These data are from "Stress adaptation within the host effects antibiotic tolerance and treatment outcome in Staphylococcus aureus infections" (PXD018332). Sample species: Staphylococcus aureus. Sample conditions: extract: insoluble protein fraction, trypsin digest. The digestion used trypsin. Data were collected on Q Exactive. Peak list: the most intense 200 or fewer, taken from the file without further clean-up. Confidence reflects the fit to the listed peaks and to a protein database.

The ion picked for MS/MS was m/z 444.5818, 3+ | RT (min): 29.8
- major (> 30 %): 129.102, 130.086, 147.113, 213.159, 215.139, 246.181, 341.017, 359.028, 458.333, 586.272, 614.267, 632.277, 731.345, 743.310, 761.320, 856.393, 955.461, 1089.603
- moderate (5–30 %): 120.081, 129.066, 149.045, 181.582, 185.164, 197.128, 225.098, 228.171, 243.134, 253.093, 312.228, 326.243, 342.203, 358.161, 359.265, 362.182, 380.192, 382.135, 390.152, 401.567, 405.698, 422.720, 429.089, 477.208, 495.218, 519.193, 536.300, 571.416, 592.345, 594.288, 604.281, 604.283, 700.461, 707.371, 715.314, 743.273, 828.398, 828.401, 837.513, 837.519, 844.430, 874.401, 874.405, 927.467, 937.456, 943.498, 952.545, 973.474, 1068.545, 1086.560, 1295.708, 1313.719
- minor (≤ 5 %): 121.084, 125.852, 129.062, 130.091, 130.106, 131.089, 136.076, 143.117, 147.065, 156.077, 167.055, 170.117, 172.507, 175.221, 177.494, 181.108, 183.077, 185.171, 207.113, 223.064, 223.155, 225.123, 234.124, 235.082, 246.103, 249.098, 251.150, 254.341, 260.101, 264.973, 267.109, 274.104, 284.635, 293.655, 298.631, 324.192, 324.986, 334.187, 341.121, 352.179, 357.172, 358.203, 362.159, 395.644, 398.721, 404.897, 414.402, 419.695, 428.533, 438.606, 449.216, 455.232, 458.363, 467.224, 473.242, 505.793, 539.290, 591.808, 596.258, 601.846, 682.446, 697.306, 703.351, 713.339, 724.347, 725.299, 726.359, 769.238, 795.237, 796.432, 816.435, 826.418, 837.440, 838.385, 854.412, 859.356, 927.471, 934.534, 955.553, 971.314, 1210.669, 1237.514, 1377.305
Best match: EIHDHEIVIVK
Reliability: very strong
Calculated mass: 1330.7245 Da; Precursor mass error: -0.7 ppm; Matched intensity: 62%; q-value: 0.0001; From protein: Glutamine--fructose-6-phosphate aminotransferase [isomerizing] (glmS, P64227); Protein's organism: Staphylococcus aureus; Measured neutral mass: 1330.724 Da
Marked peaks:
mz,ion
129.102,y1-H2O
130.086,y1-NH3
130.106,y1-H2O M+1
131.089,y1-NH3 M+1
147.113,y1
185.164,int. IV-CO
213.159,int. IV
215.139,a2
223.155,int. IH-CO
225.098,int. HD-CO
225.123,b2-H2O
228.171,y2-H2O
243.134,b2
246.181,y2
249.098,int. HE-H2O
251.150,int. IH
253.093,int. HD
267.109,int. HE
312.228,int. VIV
324.192,int. EIV-H2O
326.243,int. IVI
342.203,int. EIV
359.265,y3
362.182,b3-H2O
380.192,b3
382.135,int. DHE
390.152,int. HDH
401.567,y10³⁺
458.333,y4
467.224,a4
477.208,b4-H2O
495.218,b4
519.193,int. HDHE
536.300,y9-H2O²⁺
571.416,y5
601.846,y10²⁺
604.283,a5
614.267,b5-H2O
632.277,b5
682.446,y6-H2O
700.461,y6
743.310,b6-H2O
761.320,b6
837.519,y7
856.393,b7-H2O
874.405,b7
934.534,y8-H2O
952.545,y8
955.461,b8-H2O
973.474,b8
1068.545,b9-H2O
1086.560,b9
1089.603,y9